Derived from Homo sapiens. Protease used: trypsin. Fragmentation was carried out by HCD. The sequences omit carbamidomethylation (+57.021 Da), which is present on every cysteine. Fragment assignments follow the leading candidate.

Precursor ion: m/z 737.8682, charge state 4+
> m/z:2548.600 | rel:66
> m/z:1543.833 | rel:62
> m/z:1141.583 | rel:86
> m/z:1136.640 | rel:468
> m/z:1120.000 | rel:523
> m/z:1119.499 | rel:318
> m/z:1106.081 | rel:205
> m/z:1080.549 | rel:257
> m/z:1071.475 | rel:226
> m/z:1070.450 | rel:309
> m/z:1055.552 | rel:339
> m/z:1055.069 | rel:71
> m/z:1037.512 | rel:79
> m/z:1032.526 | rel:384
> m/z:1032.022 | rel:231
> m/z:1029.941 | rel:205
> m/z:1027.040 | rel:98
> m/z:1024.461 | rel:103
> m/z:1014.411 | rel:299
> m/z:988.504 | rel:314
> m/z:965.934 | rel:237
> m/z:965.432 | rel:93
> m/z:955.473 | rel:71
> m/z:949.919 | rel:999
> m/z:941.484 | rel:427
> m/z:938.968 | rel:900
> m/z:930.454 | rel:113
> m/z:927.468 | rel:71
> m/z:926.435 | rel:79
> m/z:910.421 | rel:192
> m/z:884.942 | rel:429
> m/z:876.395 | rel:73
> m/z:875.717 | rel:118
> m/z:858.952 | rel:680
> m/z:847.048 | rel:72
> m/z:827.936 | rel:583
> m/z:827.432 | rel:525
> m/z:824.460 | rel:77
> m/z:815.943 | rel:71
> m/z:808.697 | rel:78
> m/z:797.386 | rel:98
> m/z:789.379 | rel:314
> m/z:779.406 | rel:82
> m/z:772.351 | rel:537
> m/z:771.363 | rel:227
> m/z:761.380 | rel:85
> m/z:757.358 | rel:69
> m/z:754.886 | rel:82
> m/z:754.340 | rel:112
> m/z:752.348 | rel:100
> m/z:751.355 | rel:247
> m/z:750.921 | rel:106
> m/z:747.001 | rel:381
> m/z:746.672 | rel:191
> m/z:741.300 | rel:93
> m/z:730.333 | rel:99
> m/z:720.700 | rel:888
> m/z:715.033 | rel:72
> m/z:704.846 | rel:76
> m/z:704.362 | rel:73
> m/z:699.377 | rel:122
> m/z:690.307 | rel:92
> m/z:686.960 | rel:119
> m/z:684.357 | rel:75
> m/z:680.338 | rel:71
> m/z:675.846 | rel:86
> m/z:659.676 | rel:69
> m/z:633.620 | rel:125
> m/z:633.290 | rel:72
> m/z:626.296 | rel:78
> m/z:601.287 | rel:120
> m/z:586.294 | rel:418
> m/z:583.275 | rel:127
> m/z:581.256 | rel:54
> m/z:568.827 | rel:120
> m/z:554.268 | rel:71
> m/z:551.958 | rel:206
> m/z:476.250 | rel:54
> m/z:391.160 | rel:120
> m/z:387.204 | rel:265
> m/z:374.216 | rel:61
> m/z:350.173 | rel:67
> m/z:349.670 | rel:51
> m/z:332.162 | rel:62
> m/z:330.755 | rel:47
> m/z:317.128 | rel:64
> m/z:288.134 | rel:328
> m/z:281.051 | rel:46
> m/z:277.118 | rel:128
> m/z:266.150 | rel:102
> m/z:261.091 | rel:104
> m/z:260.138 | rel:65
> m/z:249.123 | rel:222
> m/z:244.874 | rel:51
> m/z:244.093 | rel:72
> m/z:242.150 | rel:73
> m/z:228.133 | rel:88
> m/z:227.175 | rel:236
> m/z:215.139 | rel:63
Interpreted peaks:
- y3 +QAR, 374.22
- y5 +PD, 586.29
- y6 +L, 699.38
- y10, 1136.64
- y10++, 568.83
- y13++ +NIH, 750.92
- y15++ +SE, 858.95
- y16++ +C, 938.97
- y17++ +V, 988.50
- y18++ +S, 1032.02
- y19++ +P, 1080.55
- y19+++, 720.70
- b2 +FE, 277.12
- b3 +N, 391.16
- b5 +LE, 633.29
- b6 +G, 690.31
- b7 +V, 789.38
- y16-NH3++, 930.45
- b7-H2O, 771.36
- b7-NH3, 772.35
- a2, 249.12
- a7, 761.38
- y18++ 13C, 1032.53
Ranking: {"FENLEGVPSVCSENIHPQVLLPDQAR": "99%"}
Formula: C128H202N36O42S
Monoisotopic mass: 2947.4498 Da
Error: -2.1 ppm
Bonds covered: 14 of 25
Species: Homo sapiens
Measured neutral mass: 2947.444 Da
Order taken from the database: F1-E2, L4-E5, S12-E13, N14-H16, P17-L20, P22-D23, Q24-R26